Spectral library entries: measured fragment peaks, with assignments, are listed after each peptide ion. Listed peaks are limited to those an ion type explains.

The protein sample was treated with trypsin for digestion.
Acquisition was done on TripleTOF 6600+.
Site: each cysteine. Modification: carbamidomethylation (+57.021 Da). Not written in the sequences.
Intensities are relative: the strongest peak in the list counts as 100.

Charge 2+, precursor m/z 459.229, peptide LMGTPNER
217.136 55 a2
245.133 14 b2
302.158 4 b3
402.684 5 y7^2
403.200 11 b4
450.228 10 prec-18^2
515.257 38 y4
616.297 7 y5
655.325 4 y6-18
673.328 100 y6
786.358 2 y7-18
804.369 18 y7
Assignment confidence: 0.90
Next best: IMGTPNER [0.10]

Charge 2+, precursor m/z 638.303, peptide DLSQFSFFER
120.079 7 Imm-F
175.119 12 y1
201.125 46 a2
229.118 28 b2
304.161 9 y2
316.147 5 b3
426.201 7 b4-18
451.230 12 y3
515.738 14 y8-17^2
598.296 9 y4
629.300 7 prec-18^2
685.327 89 y5
832.399 100 y6
943.432 14 y7-17
960.460 28 y7
1047.489 76 y8
Assignment confidence: 0.99

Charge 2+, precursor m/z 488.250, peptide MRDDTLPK
129.101 2 y1-18
147.111 1 y1
244.165 9 y2
458.298 4 y4
518.196 5 b4
573.326 1 y5
619.249 3 b5
704.335 2 a6
714.322 1 b6-18
732.334 14 b6
975.491 100 prec
Assignment confidence: 0.99